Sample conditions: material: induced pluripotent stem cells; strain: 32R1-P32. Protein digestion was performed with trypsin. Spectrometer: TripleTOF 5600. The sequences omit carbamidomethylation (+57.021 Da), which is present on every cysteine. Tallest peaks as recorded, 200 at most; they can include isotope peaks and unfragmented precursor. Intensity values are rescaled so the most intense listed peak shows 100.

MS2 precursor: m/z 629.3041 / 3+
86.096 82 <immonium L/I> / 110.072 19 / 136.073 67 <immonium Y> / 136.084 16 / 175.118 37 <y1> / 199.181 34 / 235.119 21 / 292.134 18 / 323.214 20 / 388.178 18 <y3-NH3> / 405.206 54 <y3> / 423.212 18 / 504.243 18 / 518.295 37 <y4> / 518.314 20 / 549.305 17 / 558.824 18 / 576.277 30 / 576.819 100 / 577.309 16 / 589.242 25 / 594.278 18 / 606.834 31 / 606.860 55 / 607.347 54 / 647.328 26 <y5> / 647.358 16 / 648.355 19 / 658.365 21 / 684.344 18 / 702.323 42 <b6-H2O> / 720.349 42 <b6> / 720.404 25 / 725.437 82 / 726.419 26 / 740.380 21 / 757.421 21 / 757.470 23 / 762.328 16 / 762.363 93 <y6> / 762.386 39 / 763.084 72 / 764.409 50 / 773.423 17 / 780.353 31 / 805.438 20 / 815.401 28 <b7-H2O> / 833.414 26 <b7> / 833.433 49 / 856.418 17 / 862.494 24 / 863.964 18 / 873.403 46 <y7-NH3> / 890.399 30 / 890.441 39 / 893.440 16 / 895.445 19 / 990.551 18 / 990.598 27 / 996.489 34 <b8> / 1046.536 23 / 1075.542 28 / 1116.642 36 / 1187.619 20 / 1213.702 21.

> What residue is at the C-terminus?
Arginine, i.e. R.

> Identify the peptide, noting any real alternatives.
IPTCFTLYQDEITER (prob. 0.99)